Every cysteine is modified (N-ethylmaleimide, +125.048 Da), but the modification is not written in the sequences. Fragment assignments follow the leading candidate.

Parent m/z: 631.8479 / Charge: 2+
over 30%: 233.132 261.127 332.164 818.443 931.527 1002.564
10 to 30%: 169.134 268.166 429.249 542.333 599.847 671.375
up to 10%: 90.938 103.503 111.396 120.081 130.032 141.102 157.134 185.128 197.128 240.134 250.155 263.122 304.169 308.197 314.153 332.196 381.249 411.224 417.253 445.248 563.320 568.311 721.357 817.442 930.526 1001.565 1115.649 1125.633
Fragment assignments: 233.132 is a2 | 261.127 is b2 | 332.164 is b3 | 1002.564 is y8 | 818.443 is y6 | 931.527 is y7 | 429.249 is y3 | 671.375 is y5 | 542.333 is y4 | 268.166 is b3-CH4SO | 599.847 is p-CH4SO(2+) | 185.128 is y1 | 197.128 is b2-CH4SO | 445.248 is b4 | 120.081 is imm F | 304.169 is a3 | 1115.649 is y9 | 381.249 is b4-CH4SO | 314.153 is b3-H2O | 417.253 is a4 | 332.196 is y2 | 721.357 is b6
Top candidate: M(ox)LALFELPFR(+10) - 99%
Modified residues: oxidation on M1 and a heavy SILAC label on R10; Formula: C54[13C]6H93N9[15N]4O14S; Explained intensity: 87%; Protein's organism: Drosophila melanogaster; Stretches of unproven order: none

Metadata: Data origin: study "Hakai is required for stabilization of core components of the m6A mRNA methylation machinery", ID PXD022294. Source organism: Drosophila melanogaster. Sample conditions: strain: S2R+; material: cells; silac mix: Hakai knockdown (heavy) vs lacZ control knockdown (light), forward. Digest: trypsin. Acquisition: HCD on Q Exactive Plus.